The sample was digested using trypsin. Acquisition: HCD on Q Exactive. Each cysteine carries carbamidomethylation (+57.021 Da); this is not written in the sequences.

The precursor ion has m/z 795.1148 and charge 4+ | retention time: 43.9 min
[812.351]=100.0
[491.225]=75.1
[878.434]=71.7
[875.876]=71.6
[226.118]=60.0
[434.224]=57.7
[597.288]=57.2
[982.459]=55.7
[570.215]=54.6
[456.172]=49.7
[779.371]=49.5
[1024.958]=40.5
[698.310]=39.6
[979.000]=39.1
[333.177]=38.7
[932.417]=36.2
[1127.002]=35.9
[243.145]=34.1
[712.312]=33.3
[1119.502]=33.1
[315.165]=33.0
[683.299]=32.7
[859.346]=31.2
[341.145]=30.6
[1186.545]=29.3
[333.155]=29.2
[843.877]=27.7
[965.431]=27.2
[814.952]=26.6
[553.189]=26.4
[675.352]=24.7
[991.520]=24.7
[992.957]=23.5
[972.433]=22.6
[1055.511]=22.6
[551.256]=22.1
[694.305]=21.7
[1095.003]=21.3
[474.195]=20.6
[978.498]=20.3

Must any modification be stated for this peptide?
Yes, the peptide is modified: oxidation on M21.

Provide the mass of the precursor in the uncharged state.
Neutral mass = 4 × (m/z − 1.00728) = 3176.430 Da.

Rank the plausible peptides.
NKPDQDNLGFGQIFTDHMFIM(+15.99)DYTEGK
Estimated confidence: 0.99

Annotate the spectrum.
226.118 b2-NH3 | 243.145 b2 | 315.165 y3-H2O | 333.155 int FGQ | 333.177 y3 | 341.145 b6-NH3^2 | 434.224 y4 | 456.172 int PDQD | 570.215 int PDQDN | 597.288 y5 | 683.299 int PDQDNL | 694.305 y11^2 | 698.310 b6 | 712.312 y6 | 779.371 b14-NH3^2 | 812.351 b7 | 843.877 y14-CH4SO^2 | 859.346 y7 | 875.876 y14^2 | 932.417 y15^2 | 965.431 b9-NH3 | 972.433 y8 | 982.459 b9 | 992.957 y17-CH4SO^2 | 1024.958 y17^2 | 1095.003 y19-CH4SO^2 | 1119.502 y9 | 1127.002 y19^2 | 1186.545 b11

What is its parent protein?
Branched-chain-amino-acid aminotransferase (Cthe_0856, A3DDR1, Acetivibrio thermocellus), residues 15 to 41.